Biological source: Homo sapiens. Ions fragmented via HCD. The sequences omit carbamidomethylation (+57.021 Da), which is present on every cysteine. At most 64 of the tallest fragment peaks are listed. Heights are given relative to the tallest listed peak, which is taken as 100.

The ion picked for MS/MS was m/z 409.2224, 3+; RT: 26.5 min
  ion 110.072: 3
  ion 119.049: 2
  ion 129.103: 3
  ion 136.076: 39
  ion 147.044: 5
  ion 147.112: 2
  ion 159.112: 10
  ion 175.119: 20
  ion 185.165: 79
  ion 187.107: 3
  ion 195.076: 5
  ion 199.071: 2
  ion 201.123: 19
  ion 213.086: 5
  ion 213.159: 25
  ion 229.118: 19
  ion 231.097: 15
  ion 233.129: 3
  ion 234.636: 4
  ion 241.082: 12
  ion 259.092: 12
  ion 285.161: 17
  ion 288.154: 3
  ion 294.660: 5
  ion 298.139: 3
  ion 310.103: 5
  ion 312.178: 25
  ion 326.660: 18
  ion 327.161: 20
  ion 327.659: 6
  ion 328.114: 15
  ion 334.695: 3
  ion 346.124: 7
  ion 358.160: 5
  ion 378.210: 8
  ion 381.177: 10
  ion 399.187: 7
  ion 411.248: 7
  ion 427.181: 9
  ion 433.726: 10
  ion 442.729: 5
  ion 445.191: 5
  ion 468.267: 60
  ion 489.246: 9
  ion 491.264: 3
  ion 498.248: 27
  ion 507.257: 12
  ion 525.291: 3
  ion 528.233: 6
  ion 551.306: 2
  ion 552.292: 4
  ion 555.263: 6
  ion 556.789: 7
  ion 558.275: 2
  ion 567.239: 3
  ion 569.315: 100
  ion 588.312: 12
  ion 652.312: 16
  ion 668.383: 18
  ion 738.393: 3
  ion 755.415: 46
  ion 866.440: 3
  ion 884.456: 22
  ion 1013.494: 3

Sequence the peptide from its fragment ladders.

At charge 3+, a precursor m/z of 409.2224 gives a neutral mass of 1224.645 Da.

y-ion ladder, read starting at the C-terminus, from H2O plus a proton (19.018):
y1 175.119: +156.101 = R
y2 312.178: +137.059 = H
y3 411.248: +99.070 = V
y4 468.267: +57.019 = G
y5 569.315: +101.048 = T
y6 668.383: +99.068 = V
y7 755.415: +87.032 = S
y8 884.456: +129.041 = E
y9 1013.494: +129.038 = E
Subtracting the last y ion from MH+: 212.16 = a gap that fits L/I + V (order open)

The b series goes from the N-terminus, and its starting value is a proton (1.007):
b2 213.159: +212.152 = a gap that fits L/I + V (order open)
b(n) 558.275: +345.116 = an unassigned stretch

Partial sequence: (212.152 Da)EESVTGVHR.

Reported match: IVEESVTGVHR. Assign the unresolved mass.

212.152 = IV (calculated 212.152)
Whole peptide: calculated 1224.646 Da, measured 1224.645.

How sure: almost certain, 99%
Ions assigned:
H immonium 110.072
internal SV-CO 159.112
y1 175.119
a2 185.165
internal SV 187.107
internal VT 201.123
b2 213.159
internal VE 229.118
internal EE-CO 231.097
y4 2+ 234.636
internal EE-H2O 241.082
internal EE 259.092
y5 2+ 285.161
internal SVT 288.154
y2 312.178
internal EES-H2O 328.114
y6 2+ 334.695
internal EES 346.124
internal VEE 358.160
y7 2+ 378.210
y3 411.248
y8-H2O 2+ 433.726
y8 2+ 442.729
internal VEES 445.191
y4 468.267
y9-H2O 2+ 498.248
y9 2+ 507.257
y5-H2O 551.306
y5-NH3 552.292
y10 2+ 556.789
b5 558.275
y5 569.315
y6 668.383
y7-NH3 738.393
y7 755.415
y8-H2O 866.440
y8 884.456
y9 1013.494